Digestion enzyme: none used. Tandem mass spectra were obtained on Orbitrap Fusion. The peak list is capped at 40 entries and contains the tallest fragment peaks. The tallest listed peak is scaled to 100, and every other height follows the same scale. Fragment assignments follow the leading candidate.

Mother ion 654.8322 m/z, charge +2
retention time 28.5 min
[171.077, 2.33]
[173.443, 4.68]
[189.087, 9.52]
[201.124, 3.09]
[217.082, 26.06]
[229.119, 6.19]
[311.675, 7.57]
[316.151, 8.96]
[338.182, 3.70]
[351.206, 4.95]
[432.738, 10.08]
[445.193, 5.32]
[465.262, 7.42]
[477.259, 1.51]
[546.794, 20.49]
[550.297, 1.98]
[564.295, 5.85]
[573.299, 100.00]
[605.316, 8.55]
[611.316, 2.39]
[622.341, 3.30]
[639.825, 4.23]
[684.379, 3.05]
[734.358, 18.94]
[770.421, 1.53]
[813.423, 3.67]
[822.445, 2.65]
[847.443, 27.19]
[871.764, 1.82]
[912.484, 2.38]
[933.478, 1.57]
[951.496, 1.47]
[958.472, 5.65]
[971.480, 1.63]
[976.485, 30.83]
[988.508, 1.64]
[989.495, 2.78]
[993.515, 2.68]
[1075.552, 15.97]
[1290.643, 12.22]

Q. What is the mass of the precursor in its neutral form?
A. First m/z − 1.00728, then × 2: 1307.650 Da.

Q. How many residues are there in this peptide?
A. Its length is 10 residues.

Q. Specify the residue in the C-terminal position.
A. Y, tyrosine.

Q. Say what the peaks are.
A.
338.182 y2 +RY
622.341 y4 +QR
432.738 y6 2+ +LE
993.515 y7 +E
546.794 y8 2+ +V
611.316 y9 2+ +E
217.082 b2 +SE
316.151 b3 +V
445.193 b4 +E
971.480 b8
564.295 b9 2+ +R
477.259 y3-NH3
605.316 y4-NH3
734.358 y5-NH3
847.443 y6-NH3
976.485 y7-NH3
1075.552 y8-NH3
189.087 a2
201.124 internal EV-CO
229.119 internal EV

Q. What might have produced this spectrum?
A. SEVELEQRRY
Probability correct: 0.99
Also possible: none in contention

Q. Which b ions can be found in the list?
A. b2, b3, b4, b8 and b9.

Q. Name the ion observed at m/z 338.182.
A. The ion y2 gives the peak at m/z 338.182; it corresponds to the last 2 residues (RY), charge 1+.

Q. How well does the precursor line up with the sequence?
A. Theoretical m/z 654.8308; mass error +2.2 ppm.

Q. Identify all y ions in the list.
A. y2, y4, y6, y7, y8 and y9.